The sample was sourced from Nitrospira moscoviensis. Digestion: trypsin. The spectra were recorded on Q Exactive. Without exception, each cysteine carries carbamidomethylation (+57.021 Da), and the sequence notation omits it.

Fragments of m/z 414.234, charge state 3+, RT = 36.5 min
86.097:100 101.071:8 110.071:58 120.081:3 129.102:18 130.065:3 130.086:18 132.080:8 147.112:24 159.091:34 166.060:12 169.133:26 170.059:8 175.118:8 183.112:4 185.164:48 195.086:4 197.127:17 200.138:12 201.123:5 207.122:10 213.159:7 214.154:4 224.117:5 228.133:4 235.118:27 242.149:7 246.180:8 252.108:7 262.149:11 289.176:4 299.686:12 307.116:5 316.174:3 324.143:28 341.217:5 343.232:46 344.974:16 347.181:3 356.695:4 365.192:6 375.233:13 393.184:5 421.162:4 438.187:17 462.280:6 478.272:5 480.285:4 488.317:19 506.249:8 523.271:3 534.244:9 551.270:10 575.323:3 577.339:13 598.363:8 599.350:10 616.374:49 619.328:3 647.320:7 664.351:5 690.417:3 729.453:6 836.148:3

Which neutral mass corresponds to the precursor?
Take the m/z, subtract 1.00728, multiply what remains by 3, and you get 1239.680 Da.

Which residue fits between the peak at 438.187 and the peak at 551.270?
The step is 113.083; leucine or isoleucine (L/I) has residue mass 113.084 and matches it.

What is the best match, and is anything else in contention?
WHNLLPHPVK 99%

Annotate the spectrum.
86.097	imm(L/I)
110.071	imm(H)
343.232	y3
159.091	imm(W)
324.143	b2
235.118	int PH
169.133	int PV-CO
147.112	y1
130.086	y1-NH3
129.102	y1-H2O
438.187	b3
197.127	int PV
577.339	y5
200.138	int NL-CO
551.270	b4
207.122	int PH-CO
534.244	b4-NH3
246.180	y2
647.320	b5-NH3
252.108	int HN
365.192	int HNL
462.280	y4-H2O
478.272	int HNLL
341.217	int NLL
664.351	b5
289.176	y5²⁺
228.133	int NL
421.162	b3-NH3
480.285	y4
690.417	y6
523.271	a4

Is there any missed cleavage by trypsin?
Missed sites: 0.

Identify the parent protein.
EfeO-type cupredoxin-like domain-containing protein (NITMOv2_4044, A0A0K2GHJ8), residues 57 to 66.